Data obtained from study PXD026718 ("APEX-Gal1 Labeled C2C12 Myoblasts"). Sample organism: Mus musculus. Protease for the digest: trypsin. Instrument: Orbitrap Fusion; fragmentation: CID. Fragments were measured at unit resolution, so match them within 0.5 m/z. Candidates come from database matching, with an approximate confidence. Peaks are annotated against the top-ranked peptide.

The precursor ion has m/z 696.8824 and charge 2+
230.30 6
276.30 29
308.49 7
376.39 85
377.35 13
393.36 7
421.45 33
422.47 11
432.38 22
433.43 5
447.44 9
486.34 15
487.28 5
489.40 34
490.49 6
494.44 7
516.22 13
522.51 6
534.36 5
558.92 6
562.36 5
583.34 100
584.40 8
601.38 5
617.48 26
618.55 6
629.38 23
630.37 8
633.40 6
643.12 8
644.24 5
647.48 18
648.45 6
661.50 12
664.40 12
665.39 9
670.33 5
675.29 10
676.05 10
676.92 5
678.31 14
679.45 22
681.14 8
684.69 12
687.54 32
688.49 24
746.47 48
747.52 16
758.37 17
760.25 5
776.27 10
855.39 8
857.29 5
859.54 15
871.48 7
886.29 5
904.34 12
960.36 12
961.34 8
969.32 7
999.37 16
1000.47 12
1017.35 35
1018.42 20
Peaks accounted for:
| m/z | ion |
|---|---|
| 376.39 | y1 |
| 377.35 | y1 isotope |
| 421.45 | y5-H2O++ |
| 489.40 | y2 |
| 490.49 | y2 isotope |
| 494.44 | y6++ |
| 516.22 | b4-H2O |
| 534.36 | b4 |
| 558.92 | y7++ |
| 617.48 | y3 |
| 618.55 | y3 isotope |
| 629.38 | b5-H2O |
| 647.48 | b5 |
| 648.45 | b5 isotope |
| 687.54 | prec-H2O++ |
| 746.47 | y4 |
| 747.52 | y4 isotope |
| 758.37 | b6-H2O |
| 776.27 | b6 |
| 859.54 | y5 |
| 886.29 | b7-H2O |
| 904.34 | b7 |
| 999.37 | b8-H2O |
| 1017.35 | b8 |
| 1018.42 | b8 isotope |
Interpretation: EFEQIEQLK[TMT6plex]
Probability correct: 99%
Modified residues: a TMT 6/10/11-plex tag on K9; Calculated monoisotopic mass: 1391.7499 Da; Precursor mass error: +0.2 ppm; Backbone bonds with an ion: 7 of 8; Species: Mus musculus; Stretches of unproven order: E1-F2